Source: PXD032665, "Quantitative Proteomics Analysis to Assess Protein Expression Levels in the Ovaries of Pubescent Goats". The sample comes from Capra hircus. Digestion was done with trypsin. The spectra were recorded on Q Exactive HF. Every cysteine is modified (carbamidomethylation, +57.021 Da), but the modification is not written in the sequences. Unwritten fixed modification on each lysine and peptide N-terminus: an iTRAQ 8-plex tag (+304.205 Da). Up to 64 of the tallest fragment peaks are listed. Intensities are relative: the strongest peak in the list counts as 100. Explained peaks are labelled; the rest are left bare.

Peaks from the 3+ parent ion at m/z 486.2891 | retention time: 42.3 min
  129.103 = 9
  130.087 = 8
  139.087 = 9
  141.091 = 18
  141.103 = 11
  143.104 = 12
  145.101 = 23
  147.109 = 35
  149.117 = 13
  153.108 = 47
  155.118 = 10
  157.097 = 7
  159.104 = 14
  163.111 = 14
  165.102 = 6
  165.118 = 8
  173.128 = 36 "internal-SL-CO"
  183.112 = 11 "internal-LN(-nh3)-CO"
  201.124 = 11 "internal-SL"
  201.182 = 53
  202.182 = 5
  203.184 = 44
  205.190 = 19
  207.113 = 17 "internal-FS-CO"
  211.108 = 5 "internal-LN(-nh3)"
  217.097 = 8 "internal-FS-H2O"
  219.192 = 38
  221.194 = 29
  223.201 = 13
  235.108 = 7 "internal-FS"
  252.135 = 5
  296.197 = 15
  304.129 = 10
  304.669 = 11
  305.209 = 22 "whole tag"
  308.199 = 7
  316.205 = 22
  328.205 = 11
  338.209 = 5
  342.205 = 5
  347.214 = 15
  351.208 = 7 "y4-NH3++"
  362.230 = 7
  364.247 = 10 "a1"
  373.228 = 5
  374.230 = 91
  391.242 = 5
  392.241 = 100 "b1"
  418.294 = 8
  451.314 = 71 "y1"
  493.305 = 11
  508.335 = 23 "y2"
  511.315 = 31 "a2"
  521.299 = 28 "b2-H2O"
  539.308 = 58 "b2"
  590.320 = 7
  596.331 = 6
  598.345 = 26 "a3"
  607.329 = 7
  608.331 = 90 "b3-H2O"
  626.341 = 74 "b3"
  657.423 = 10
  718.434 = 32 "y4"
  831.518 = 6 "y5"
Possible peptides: {"SFSLN(-nh3)LGK": "70%", "something unlisted": "30%"}